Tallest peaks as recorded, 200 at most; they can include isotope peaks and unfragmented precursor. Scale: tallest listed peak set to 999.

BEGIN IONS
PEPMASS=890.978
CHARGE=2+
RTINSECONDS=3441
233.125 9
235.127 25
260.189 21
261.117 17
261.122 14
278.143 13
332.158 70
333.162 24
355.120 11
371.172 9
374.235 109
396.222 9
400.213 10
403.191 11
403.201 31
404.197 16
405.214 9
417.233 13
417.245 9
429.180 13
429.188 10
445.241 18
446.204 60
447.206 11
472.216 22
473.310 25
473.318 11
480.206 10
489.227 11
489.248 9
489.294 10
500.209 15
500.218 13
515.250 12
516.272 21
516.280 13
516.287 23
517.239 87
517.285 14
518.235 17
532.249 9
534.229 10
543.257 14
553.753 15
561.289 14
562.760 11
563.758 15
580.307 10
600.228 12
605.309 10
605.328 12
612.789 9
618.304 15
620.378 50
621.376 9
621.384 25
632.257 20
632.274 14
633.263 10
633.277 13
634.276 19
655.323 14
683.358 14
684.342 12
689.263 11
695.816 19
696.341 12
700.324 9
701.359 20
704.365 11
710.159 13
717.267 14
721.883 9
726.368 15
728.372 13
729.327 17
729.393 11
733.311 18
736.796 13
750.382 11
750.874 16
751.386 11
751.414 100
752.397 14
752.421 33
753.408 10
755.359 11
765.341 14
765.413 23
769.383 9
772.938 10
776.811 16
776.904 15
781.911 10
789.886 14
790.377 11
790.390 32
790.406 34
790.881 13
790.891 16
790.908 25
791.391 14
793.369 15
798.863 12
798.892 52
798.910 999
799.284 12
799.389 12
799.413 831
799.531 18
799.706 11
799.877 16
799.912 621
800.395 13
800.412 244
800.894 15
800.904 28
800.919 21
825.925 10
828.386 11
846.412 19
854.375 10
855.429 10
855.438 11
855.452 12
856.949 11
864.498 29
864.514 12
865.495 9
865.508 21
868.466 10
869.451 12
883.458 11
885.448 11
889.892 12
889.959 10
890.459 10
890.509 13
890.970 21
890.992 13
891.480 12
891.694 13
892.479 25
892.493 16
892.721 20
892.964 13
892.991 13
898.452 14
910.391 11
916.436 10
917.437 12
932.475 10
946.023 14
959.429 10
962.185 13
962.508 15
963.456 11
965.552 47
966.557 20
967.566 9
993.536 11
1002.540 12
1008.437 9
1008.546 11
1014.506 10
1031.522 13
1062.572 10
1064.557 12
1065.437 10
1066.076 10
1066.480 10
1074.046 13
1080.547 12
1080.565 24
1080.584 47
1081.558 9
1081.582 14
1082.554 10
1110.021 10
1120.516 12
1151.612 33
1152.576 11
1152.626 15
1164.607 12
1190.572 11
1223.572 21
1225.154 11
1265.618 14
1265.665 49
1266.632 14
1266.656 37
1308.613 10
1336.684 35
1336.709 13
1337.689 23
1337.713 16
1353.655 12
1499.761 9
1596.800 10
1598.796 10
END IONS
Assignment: AIPYANADTIMFVNIK (confident)
PTMs: none
Chemical formula: C82H129N19O23S
Calculated monoisotopic mass: 1779.9229 Da
Bond coverage: 13 of 15
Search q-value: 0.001
Protein: Indolepyruvate oxidoreductase subunit IorB (NEF87_005011, A0ABY6HZF7)
Organism: Candidatus Lokiarchaeum
Marked peaks:
- int(PY), 261.122
- int(PYA), 332.158
- int(PYA) iso1, 333.162
- y3, 374.235
- b4, 445.241
- int(PYAN), 446.204
- int(PYAN) iso1, 447.206
- y4, 473.310
- b5, 516.280
- int(PYANA), 517.239
- y5, 620.378
- y5 iso1, 621.376
- y5 iso1, 621.384
- b7-H2O, 683.358
- b7-NH3, 684.342
- b7, 701.359
- y13^2, 750.382
- y6, 751.414
- y6 iso1, 752.421
- y14-NH3^2, 790.390
- y14-NH3^2 iso1, 790.891
- y14-NH3^2 iso2, 791.391
- y14^2, 798.910
- y14^2 iso1, 799.413
- y15^2, 855.452
- y7, 864.498
- y7 iso1, 865.495
- y7 iso1, 865.508
- prec^2, 890.970
- b9, 917.437
- y8, 965.552
- y8 iso1, 966.557
- y8 iso2, 967.566
- y9-H2O, 1062.572
- y9, 1080.584
- y9 iso1, 1081.582
- y10, 1151.612
- y11, 1265.665
- b12, 1308.613
- y12, 1336.684
- y12 iso1, 1337.689
- y13, 1499.761
- y14, 1596.800

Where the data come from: organism=Candidatus Lokiarchaeum ossiferum. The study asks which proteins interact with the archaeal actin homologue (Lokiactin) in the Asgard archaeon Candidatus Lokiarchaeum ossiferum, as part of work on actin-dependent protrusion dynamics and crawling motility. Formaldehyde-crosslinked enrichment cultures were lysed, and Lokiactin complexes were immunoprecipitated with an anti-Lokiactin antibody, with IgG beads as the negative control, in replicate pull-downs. The digesting enzyme was trypsin. Analysis was carried out on timsTOF HT.